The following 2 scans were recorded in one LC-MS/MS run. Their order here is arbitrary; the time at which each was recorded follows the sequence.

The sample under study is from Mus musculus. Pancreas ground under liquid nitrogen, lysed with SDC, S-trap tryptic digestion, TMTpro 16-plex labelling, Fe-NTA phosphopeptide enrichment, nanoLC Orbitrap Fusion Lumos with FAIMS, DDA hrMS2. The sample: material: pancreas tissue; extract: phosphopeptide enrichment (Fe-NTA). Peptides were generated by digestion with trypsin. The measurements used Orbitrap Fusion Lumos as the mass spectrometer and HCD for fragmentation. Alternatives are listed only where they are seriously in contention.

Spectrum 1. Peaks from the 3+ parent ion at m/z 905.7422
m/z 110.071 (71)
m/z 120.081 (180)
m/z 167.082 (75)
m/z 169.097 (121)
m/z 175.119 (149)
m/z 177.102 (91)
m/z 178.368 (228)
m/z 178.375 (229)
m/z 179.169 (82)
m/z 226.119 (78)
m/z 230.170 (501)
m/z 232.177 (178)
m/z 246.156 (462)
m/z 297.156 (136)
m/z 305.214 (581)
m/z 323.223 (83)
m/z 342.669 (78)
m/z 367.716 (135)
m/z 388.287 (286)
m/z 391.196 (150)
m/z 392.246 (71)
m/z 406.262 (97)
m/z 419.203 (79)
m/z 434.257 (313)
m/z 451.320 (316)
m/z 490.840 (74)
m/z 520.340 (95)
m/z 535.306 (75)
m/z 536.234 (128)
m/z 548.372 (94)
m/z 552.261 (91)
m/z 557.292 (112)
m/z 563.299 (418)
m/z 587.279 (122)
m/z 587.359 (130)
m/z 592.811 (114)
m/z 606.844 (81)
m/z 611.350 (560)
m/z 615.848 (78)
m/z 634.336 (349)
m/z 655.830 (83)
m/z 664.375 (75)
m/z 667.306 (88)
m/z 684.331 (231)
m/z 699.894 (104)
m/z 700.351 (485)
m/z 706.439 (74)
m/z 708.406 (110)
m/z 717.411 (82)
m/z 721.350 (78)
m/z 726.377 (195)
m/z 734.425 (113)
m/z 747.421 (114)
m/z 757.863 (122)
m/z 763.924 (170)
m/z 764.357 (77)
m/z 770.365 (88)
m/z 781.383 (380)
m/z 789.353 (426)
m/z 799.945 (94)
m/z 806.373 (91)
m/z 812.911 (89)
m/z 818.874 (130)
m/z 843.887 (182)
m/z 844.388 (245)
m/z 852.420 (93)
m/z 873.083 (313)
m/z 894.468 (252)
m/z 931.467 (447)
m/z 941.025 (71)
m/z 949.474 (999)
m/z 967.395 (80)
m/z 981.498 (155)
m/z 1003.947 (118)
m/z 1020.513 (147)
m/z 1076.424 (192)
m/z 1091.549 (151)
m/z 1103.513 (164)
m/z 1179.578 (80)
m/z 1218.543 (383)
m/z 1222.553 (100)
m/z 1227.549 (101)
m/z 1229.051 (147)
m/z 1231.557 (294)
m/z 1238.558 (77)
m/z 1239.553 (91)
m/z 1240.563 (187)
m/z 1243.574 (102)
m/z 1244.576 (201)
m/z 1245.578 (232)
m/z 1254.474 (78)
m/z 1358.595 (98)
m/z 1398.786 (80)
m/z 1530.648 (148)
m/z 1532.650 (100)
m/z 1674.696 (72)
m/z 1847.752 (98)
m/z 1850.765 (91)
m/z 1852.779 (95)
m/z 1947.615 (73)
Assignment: [TMTpro]-EEALS[Phospho]DGDDFRDSPADC[Carbamidomethyl]K[TMTpro]
ID confidence: very high, 99%
Peak identities:
F immonium	120.081
whole tag	305.214
a1	406.262
int. DFR	419.203
b1	434.257
y1	451.320
a2	535.306
b2	563.299
y2	611.350
b3	634.336
y9 2+	700.351
y3	726.377
b4	747.421
y10 2+	757.863
y11-H2O 2+	806.373
b12-H3PO4 2+	818.874
y12 2+	843.887
y12 2+ iso1	844.388
prec-H3PO4 3+	873.083
y5	894.468
b6-H3PO4	931.467
y6	981.498
b16-H3PO4 2+	1003.947
b8-H3PO4	1103.513
b9-H3PO4	1218.543
Retention time: 85.6 min

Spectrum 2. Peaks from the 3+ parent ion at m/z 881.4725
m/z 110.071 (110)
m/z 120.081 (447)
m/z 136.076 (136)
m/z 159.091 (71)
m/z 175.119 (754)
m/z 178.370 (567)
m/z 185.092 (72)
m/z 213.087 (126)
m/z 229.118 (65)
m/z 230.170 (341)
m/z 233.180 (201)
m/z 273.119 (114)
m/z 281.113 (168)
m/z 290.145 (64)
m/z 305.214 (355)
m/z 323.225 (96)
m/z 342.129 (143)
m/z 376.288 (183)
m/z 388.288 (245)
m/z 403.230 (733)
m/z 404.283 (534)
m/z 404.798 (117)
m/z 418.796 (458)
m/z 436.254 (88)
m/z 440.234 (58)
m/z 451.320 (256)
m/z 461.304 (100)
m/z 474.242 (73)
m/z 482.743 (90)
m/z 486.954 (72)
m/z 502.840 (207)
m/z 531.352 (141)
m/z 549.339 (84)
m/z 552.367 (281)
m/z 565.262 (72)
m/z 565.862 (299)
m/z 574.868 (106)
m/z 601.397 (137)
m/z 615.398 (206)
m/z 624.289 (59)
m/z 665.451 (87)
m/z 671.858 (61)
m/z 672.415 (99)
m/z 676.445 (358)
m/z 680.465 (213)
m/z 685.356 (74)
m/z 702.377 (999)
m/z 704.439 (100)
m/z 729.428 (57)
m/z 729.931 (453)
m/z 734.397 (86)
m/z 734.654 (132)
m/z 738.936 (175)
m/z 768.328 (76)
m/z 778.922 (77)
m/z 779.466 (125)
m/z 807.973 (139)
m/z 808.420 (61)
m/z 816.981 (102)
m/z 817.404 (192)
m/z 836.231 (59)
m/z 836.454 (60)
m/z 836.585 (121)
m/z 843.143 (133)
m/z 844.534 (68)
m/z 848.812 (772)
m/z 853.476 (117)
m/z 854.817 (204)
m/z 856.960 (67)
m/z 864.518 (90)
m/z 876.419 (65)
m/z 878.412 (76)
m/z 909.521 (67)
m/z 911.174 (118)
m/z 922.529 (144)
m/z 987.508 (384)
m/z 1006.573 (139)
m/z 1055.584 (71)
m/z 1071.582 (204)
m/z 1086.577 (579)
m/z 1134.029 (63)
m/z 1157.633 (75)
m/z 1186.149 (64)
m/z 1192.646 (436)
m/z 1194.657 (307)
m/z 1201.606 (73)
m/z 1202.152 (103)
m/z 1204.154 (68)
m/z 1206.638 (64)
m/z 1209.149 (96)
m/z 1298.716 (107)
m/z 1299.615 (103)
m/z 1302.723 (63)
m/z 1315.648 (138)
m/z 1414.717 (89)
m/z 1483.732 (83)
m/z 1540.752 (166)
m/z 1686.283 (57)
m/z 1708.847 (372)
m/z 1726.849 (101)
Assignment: [TMTpro]-VK[TMTpro]PAGS[Phospho]VNDVGLDALDLDR
ID confidence: very high, 99%
Peak identities:
y1	175.119
int. LD	229.118
y2-NH3	273.119
y2	290.145
whole tag	305.214
a1	376.288
y3	403.230
b1	404.283
b2 2+	418.796
b4 2+	502.840
b5 2+	531.352
b6-H3PO4 2+	565.862
int. K[TMTpro]PA	601.397
b7-H3PO4 2+	615.398
b8-H3PO4 2+	672.415
y6-NH3	685.356
y6	702.377
b9-H3PO4 2+	729.931
b9 2+	778.922
b10-H3PO4 2+	779.466
b11-H3PO4 2+	807.973
y7	817.404
b2	836.585
prec-H3PO4 3+	848.812
b11 2+	856.960
b12-H3PO4 2+	864.518
y9	987.508
y10	1086.577
y11	1201.606
y12	1315.648
y13	1414.717
y14-H3PO4	1483.732
y15-H3PO4	1540.752
y17-H3PO4	1708.847
Retention time: 121.4 min